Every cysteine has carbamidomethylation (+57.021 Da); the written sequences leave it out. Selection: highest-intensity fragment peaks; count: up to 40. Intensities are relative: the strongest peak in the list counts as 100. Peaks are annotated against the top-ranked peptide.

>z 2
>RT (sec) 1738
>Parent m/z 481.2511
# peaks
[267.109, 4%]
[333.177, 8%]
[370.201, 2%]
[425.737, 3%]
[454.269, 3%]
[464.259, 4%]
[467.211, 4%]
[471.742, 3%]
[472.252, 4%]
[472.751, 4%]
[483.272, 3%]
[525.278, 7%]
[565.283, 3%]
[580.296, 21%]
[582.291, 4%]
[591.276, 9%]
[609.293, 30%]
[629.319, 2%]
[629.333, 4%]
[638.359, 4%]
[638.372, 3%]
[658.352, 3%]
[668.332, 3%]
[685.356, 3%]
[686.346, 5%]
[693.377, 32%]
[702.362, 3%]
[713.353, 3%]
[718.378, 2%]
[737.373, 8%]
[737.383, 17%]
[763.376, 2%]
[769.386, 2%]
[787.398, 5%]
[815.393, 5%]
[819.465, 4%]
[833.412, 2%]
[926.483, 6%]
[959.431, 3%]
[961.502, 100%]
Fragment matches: 333.177 y3, 609.293 y5, 737.383 y6, 425.737 y7^2+, 629.333 b5, 686.346 b6, 815.393 b7, 591.276 y5-H2O, 658.352 a6, 787.398 a7, 472.252 precursor-H2O^2+, 961.502 precursor, 472.751 precursor-H2O^2+ 13C
Call: (-17.03)-QLKEFGEK [0.99]
Modified residues: cyclisation to pyroglutamate on the N-terminus
Formula: C44H68N10O14
Intensity explained: 58%
Bonds covered: 6 of 7
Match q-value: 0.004
Protein match: Chaperone protein DnaK (dnaK, A0A3M7LBM4)
Organism: Chryseobacterium nematophagum

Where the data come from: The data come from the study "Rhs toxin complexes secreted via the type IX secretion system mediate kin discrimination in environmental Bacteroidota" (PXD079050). organism=Chryseobacterium nematophagum. Digestion was done with trypsin. Which instrument? timsTOF HT.